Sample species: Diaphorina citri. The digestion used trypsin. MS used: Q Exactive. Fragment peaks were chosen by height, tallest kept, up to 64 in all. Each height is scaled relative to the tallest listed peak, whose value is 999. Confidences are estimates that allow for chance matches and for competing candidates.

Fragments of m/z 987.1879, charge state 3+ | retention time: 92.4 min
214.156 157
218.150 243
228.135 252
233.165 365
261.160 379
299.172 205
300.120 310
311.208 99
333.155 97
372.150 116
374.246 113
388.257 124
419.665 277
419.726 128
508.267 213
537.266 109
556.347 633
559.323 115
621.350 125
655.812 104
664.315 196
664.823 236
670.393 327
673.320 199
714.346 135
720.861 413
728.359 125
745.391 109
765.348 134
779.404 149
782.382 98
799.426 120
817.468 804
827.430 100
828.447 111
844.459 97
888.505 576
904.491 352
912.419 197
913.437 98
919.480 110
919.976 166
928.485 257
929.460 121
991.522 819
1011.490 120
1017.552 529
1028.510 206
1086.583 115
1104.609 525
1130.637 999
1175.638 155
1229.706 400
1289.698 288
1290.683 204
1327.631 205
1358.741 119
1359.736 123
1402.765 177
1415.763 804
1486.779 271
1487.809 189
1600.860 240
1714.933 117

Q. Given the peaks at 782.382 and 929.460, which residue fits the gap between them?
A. The gap equals 147.078 and corresponds to phenylalanine (F), which has a residue mass of 147.068.

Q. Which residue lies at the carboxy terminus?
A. Lysine, K.

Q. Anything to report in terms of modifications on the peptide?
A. No, there is none to report.

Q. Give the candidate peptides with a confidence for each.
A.
1) QLSGPANNFVSETLVLNALSSFNPAGLAK (prob. 99%)

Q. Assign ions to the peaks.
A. y2 (218.150), y4 (388.257), y6 (556.347), y7 (670.393), y8 (817.468), y9 (904.491), y10 (991.522), y11 (1104.609), y12 (1175.638), y13 (1289.698), y14 (1402.765), b8 (782.382), b9 (929.460), b10 (1028.510), y11-H2O (1086.583), b6-NH3 (537.266), b8-NH3 (765.348), b9-NH3 (912.419), b10-NH3 (1011.490), b13-H2O (1327.631), a2 (214.156), internal-LNA (299.172)
Probable second peptide in the scan: FIINAGEVLEAPVIWFR/2 at m/z 987.55, with b2 (261.160), b3 (374.246), y3 (508.267), b5 (559.323), y4 (621.350), b7 (745.391), b8 (844.459), y8 (1017.552), y9 (1130.637), y10 (1229.706), y11 (1358.741), y12 (1415.763), y14 (1600.860)